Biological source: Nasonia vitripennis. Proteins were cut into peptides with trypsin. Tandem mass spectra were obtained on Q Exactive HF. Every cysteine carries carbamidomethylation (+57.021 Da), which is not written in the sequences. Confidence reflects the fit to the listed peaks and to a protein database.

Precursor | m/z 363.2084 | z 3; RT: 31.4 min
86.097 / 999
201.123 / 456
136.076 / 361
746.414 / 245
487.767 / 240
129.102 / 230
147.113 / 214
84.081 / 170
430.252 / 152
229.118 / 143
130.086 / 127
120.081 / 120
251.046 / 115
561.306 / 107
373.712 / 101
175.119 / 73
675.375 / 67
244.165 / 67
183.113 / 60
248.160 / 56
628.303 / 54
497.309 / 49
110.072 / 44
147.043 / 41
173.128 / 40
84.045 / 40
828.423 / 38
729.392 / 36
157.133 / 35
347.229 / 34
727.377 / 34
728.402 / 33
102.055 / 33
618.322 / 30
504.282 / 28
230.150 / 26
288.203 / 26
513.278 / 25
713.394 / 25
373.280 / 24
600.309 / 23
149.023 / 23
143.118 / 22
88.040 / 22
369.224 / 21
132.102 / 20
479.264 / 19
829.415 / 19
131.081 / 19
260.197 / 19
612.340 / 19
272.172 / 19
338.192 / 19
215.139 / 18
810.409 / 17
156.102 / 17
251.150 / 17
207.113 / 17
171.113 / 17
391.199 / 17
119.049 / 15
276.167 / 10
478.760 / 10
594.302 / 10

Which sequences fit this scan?
IDIAGRDVTK
Confidence: confident, 99%
Alternatives: none

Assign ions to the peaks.
ion	m/z
y1	147.113
y2	248.160
y3	347.229
y6	675.375
y6^2	338.192
y7	746.414
y7^2	373.712
y8^2	430.252
y9^2	487.767
b2	229.118
y1-H2O	129.102
y1-NH3	130.086
y2-H2O	230.150
y7-H2O	728.402
y7-NH3	729.392
y9-H2O^2	478.760
a2	201.123
imm. K-NH3	84.081
imm. L/I	86.097
imm. D	88.040